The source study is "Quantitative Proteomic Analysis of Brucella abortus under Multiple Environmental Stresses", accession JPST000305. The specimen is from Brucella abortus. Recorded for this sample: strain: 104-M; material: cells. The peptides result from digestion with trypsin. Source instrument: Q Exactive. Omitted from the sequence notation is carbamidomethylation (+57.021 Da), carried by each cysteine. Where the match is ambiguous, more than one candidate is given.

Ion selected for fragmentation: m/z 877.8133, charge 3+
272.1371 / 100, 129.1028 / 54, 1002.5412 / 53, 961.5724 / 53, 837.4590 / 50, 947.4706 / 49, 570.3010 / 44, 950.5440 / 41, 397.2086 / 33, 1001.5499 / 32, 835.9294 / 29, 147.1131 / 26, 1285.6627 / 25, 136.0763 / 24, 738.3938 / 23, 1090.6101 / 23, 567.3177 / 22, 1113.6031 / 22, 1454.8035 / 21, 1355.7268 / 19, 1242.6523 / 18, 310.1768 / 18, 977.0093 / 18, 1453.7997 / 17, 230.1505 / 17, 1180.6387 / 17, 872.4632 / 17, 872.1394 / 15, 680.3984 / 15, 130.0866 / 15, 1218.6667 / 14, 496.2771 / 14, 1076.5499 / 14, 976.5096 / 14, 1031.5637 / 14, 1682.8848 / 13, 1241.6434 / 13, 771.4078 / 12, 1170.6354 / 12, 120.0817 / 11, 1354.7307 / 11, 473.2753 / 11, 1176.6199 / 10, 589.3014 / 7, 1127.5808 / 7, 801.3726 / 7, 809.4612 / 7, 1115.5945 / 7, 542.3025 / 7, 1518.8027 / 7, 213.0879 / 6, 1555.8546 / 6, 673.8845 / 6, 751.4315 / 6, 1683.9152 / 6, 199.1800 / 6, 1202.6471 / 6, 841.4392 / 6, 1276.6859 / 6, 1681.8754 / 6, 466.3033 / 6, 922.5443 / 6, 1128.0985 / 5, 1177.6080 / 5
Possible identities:
#1 RN[+0.9840]GQIPAVIYGDKQEPLAIAVSYK (prob. 0.98)
Error: +4.3 ppm; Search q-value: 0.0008; Protein: Large ribosomal subunit protein bL25 (rplY, Q57BY2); Residues: 25-48; Organism: Brucella abortus; Neutral mass: 2630.418 Da; Order not fixed by the main ion series: R1-N2, G3-I5, P6-A7, P16-L17
Explained peaks:
272.1371 / 100 <b2>, 129.1028 / 54 <y1-H2O>, 1002.5412 / 53 <?>, 961.5724 / 53 <y9>, 837.4590 / 50 <b8>, 947.4706 / 49 <?>, 570.3010 / 44 <b5>, 950.5440 / 41 <b9>, 397.2086 / 33 <y3>, 1001.5499 / 32 <?>, 835.9294 / 29 <b15++>, 147.1131 / 26 <y1>, 1285.6627 / 25 <b12>, 136.0763 / 24 <imm. Y>, 738.3938 / 23 <b7>, 1090.6101 / 23 <y10>, 567.3177 / 22 <y5>, 1113.6031 / 22 <b10>, 1454.8035 / 21 <?>, 1355.7268 / 19 <?>, 1242.6523 / 18 <?>, 310.1768 / 18 <y2>, 977.0093 / 18 <b18++ 13C>, 1453.7997 / 17 <?>, 230.1505 / 17 <?>, 1180.6387 / 17 <y22++>, 872.4632 / 17 <?>, 872.1394 / 15 <precursor-NH3+++>, 680.3984 / 15 <y6>, 130.0866 / 15 <y1-NH3>, 1218.6667 / 14 <y11>, 496.2771 / 14 <y4>, 1076.5499 / 14 <?>, 976.5096 / 14 <b18++>, 1031.5637 / 14 <y19++>, 1682.8848 / 13 <?>, 1241.6434 / 13 <?>, 771.4078 / 12 <b14++>, 1170.6354 / 12 <b11>, 120.0817 / 11 <?>, 1354.7307 / 11 <?>, 473.2753 / 11 <?>, 1176.6199 / 10 <?>, 589.3014 / 7 <?>, 1127.5808 / 7 <?>, 801.3726 / 7 <?>, 809.4612 / 7 <a8>, 1115.5945 / 7 <?>, 542.3025 / 7 <a5>, 1518.8027 / 7 <y14>, 213.0879 / 6 <?>, 1555.8546 / 6 <?>, 673.8845 / 6 <y12++>, 751.4315 / 6 <y7>, 1683.9152 / 6 <?>, 199.1800 / 6 <?>, 1202.6471 / 6 <?>, 841.4392 / 6 <y15++>, 1276.6859 / 6 <?>, 1681.8754 / 6 <y15>, 466.3033 / 6 <int(PLAIA)>, 922.5443 / 6 <a9>, 1128.0985 / 5 <?>, 1177.6080 / 5 <?>